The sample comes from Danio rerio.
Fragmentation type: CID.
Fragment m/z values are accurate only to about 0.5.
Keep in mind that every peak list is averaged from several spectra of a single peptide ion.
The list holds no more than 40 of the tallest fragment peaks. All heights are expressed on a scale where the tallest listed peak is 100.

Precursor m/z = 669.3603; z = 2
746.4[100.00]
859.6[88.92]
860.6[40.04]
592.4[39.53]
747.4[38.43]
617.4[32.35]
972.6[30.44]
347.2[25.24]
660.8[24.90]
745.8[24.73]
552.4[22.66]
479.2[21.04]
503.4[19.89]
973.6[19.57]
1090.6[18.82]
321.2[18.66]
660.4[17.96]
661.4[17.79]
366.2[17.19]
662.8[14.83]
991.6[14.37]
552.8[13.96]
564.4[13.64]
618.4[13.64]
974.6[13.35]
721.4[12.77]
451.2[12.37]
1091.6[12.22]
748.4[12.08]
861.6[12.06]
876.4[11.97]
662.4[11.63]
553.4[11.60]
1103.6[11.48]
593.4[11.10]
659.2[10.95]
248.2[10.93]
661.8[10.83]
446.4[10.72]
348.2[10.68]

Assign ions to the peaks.
248.2 y2 +TK; 347.2 y3 +V; 446.4 y4 +V; 503.4 y5 +G; 617.4 y6 +N; 746.4 y7 +E; 859.6 y8 +I; 972.6 y9 +L; 1103.6 y10 +M; 552.4 y10(2+); 366.2 b3 +YAM; 479.2 b4 +L; 592.4 b5 +I; 721.4 b6 +E; 991.6 b9 +NGV; 1090.6 b10 +V; 451.2 a4; 564.4 a5; 660.4 precursor-18(2+); 593.4 b5 isotope; 618.4 y6 isotope; 747.4 y7 isotope; 860.6 y8 isotope; 973.6 y9 isotope; 1091.6 b10 isotope

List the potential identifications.
  YAMLIENGVVTK (prob. 99%)

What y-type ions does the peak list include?
y2, y3, y4, y5, y6, y7, y8, y9 and y10.

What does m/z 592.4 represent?
Ion b5 is the peak at m/z 592.4: the first 5 residues (YAMLI), charge 1+.

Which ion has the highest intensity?
That peak, m/z 746.4, is y7: the last 7 residues (ENGVVTK), charge 1+.

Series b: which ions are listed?
b3, b4, b5, b6, b9 and b10.